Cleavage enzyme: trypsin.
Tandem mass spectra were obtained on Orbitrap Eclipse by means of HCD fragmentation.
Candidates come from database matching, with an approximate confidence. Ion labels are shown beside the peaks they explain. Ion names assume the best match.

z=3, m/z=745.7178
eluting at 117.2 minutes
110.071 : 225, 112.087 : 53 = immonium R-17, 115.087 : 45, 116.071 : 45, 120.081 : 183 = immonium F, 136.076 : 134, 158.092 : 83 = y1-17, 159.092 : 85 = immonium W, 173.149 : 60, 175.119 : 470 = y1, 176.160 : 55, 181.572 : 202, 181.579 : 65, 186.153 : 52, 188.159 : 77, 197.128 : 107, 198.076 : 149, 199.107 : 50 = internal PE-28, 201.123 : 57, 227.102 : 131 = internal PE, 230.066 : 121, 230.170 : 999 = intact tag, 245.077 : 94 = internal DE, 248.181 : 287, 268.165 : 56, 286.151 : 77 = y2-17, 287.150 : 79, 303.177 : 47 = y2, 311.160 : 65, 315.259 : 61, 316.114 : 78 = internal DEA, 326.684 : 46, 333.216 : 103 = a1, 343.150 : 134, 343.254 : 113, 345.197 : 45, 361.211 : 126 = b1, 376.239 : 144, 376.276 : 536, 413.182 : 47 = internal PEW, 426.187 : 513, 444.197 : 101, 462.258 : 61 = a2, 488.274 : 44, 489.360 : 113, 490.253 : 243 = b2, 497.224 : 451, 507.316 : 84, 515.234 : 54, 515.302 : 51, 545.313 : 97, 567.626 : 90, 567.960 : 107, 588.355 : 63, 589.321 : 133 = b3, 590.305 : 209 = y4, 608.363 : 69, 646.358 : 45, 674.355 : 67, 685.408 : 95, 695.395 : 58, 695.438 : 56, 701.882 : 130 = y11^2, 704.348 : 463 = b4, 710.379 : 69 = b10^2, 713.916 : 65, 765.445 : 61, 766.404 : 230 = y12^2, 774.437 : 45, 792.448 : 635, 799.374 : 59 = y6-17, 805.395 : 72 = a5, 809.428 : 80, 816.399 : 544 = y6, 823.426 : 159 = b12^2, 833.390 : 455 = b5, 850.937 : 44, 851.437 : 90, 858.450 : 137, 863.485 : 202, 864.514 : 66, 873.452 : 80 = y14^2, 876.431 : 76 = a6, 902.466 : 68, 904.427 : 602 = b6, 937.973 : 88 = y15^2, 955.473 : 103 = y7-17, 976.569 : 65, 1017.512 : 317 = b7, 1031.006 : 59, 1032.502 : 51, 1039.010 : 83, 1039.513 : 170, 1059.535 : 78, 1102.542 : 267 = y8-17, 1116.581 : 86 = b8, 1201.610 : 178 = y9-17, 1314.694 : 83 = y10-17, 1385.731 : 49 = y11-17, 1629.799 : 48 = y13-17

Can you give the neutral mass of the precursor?
Result 2234.132 Da; calc: (m/z − 1.00728) × 3.

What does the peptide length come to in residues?
Length: 16 residues.

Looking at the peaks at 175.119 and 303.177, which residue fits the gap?
The two peaks differ by 128.058; this matches glutamine (Q), residue mass 128.059.

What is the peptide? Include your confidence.
(tmt)-MEVDEALVFRPEWTQR [99%]

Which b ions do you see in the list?
b1, b2, b3, b4, b5, b6, b7, b8, b10 and b12.

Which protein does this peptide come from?
EPM2A-interacting protein 1 (Epm2aip1, Q8VEH5), residues 10 to 25.